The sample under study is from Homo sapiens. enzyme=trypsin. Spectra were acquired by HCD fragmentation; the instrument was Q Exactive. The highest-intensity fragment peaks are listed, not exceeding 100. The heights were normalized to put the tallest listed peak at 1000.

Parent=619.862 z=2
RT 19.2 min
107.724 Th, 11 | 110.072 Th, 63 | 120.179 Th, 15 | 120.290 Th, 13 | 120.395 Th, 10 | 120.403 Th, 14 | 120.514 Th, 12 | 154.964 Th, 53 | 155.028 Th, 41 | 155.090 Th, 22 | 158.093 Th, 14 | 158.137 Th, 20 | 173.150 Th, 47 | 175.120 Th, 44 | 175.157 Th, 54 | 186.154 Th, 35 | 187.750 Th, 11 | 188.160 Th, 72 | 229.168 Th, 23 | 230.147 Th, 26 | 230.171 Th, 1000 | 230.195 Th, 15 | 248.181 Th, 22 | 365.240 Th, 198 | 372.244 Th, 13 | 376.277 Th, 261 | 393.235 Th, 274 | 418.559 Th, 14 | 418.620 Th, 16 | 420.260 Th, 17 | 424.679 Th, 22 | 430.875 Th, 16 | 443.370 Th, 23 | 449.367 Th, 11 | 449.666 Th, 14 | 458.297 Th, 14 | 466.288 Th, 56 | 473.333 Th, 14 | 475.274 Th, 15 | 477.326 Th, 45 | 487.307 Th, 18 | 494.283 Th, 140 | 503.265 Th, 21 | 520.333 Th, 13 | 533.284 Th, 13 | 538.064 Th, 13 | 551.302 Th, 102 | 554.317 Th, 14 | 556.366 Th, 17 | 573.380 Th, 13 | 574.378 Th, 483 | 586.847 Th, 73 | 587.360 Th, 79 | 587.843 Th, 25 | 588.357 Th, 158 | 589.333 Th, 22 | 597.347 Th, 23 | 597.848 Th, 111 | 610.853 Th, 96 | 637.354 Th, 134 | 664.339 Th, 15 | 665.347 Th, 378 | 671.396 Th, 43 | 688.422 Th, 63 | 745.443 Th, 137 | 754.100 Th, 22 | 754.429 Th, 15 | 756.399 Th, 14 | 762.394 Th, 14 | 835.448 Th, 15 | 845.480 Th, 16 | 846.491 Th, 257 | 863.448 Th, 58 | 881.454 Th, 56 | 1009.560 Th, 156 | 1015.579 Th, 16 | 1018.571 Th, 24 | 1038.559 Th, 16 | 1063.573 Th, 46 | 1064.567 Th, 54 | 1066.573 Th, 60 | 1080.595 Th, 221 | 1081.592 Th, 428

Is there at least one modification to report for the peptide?
Yes, as follows: a TMT 6/10/11-plex tag on the N-terminus and a TMT 6/10/11-plex tag on K7.

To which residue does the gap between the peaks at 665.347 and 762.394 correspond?
The difference is 97.047, which corresponds to proline (P), residue mass 97.053.

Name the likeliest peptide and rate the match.
[+229.1629]-YTGNPTK[+229.1629] (prob. 99%)

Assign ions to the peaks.
mz,ion
230.17,intact tag
365.24,a1
376.28,y1
393.24,b1
466.29,a2
477.33,y2
494.28,b2
551.30,b3
556.37,y3-18
574.38,y3
610.85,precursor-18^2
637.35,a4
665.35,b4
671.40,y4-17
688.42,y4
745.44,y5
762.39,b5
835.45,a6
846.49,y6
863.45,b6